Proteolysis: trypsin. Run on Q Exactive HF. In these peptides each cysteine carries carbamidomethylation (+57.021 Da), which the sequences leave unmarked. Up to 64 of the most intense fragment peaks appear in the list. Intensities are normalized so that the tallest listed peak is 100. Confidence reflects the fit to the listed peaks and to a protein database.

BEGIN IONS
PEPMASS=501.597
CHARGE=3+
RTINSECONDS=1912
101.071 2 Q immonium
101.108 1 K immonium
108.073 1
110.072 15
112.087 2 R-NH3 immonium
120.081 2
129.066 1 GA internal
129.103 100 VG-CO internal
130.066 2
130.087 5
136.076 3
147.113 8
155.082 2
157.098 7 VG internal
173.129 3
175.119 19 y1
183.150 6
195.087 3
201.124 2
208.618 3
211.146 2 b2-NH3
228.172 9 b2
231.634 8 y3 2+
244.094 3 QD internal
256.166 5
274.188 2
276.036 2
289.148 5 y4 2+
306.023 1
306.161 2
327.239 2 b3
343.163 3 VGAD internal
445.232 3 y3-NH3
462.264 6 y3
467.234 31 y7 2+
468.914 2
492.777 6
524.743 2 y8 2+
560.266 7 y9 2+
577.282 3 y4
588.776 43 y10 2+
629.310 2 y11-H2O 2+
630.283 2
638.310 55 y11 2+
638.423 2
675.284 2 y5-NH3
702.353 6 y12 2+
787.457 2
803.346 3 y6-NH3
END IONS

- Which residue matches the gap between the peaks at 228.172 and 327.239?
  The match is valine (V): gap 99.067, residue mass 99.068.

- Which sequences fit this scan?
  VKVGADLQDDMRR
Posterior probability: 99%

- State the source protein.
  Mitochondrial enolase superfamily member 1 (ENOSF1, Q7L5Y1), residues 221 to 233.

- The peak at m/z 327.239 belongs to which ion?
  Identity of m/z 327.239: b3 - the first 3 residues (VKV), charge 1+.

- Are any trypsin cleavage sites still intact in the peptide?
  missed=2; after K2 and R12.